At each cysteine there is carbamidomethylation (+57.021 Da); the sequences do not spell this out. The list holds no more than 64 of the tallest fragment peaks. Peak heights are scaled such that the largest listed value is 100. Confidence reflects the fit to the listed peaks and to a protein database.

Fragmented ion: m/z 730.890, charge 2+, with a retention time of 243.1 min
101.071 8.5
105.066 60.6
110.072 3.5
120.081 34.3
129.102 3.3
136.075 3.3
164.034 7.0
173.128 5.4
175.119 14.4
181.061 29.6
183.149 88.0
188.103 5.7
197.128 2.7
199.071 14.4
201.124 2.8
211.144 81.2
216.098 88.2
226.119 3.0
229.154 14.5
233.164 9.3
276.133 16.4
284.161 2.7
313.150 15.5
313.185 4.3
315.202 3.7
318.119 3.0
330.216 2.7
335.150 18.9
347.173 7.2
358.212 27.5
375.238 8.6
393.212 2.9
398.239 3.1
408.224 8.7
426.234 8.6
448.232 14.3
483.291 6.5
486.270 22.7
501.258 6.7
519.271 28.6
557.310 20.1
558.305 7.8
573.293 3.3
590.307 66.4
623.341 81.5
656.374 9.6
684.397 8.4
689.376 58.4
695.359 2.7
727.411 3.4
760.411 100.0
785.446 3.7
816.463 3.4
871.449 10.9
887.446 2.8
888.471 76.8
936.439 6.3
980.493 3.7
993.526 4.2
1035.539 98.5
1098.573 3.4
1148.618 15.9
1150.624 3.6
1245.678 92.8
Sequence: SQPLFQAVAAICR [near certain]
Modifications: only the fixed ones
Chemical formula: C64H105N19O18S
Intensity explained: 84%
Backbone bonds with an ion: 11 of 12
Protein match: Fermitin family homolog 3 (FERMT3, Q86UX7)
Position in protein: 117-129
Taxon: Homo sapiens
Observed mass: 1459.765 Da
Peak annotations: 101.071 = Q immonium, 120.081 = F immonium, 175.119 = y1, 183.149 = internal PL-28, 188.103 = a2, 199.071 = b2-17, 211.144 = internal PL, 216.098 = b2, 226.119 = internal QP, 276.133 = internal FQ, 313.150 = b3, 313.185 = internal AVAA, 318.119 = y2-17, 335.150 = y2, 347.173 = internal FQA, 358.212 = internal PLF, 398.239 = a4, 408.224 = b4-18, 426.234 = b4, 448.232 = y3, 486.270 = internal QPLF, 501.258 = y4-18, 519.271 = y4, 557.310 = internal PLFQA, 590.307 = y5, 623.341 = y11^2+, 656.374 = internal PLFQAV, 689.376 = y6, 760.411 = y7, 871.449 = y8-17, 888.471 = y8, 1035.539 = y9, 1148.618 = y10, 1245.678 = y11

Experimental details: The sample was obtained from Homo sapiens. Sample conditions: material: peripheral blood mononuclear cell nuclear extract; treatment: none (nuclear proteome); extract: nuclear extract, FASP digest; method: label-free, SAX fractionation; fraction: SAX pH 11. Fragment ions were generated by HCD.